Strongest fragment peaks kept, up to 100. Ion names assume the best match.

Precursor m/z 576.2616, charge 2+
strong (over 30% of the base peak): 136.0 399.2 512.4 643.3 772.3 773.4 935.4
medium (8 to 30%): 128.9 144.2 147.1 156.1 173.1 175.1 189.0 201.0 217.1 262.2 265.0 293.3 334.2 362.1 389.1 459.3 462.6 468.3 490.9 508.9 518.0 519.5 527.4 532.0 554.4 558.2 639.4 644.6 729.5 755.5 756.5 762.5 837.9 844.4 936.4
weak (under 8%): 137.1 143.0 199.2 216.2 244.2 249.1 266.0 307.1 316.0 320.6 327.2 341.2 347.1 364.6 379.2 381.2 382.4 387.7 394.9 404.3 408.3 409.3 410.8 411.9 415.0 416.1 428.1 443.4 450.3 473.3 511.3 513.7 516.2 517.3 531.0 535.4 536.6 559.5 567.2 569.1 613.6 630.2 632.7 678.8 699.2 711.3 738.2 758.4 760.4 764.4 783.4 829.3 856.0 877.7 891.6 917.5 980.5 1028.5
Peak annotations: 136.0 -> immonium Y, 175.1 -> y1, 189.0 -> a2, 217.1 -> b2, 262.2 -> y2, 362.1 -> b3-H2O, 381.2 -> y3-H2O, 399.2 -> y3, 468.3 -> y7++, 512.4 -> y4, 643.3 -> y5, 772.3 -> y6, 773.4 -> y6 13C, 917.5 -> y7-H2O, 935.4 -> y7, 936.4 -> y7 13C
Sequence: DTYEMLHSR (prob. 0.99)
PTMs: none; Precursor mass error: +0.8 ppm; Bond coverage: 7 of 8; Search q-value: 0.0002; Observed mass: 1150.509 Da; Order not shown by the fragments: D1-T2

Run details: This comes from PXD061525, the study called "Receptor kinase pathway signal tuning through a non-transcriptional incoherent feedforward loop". The sample comes from Arabidopsis thaliana. Sample details: treatment: CLE45 peptide; material: roots; dose: 20 nM; time: 3 h treatment; extract: anti-GFP immunoprecipitate, gel lane 15-250 kDa. Digest: trypsin. Run on Orbitrap Fusion. MS2 resolution: low (0.5 m/z tolerance).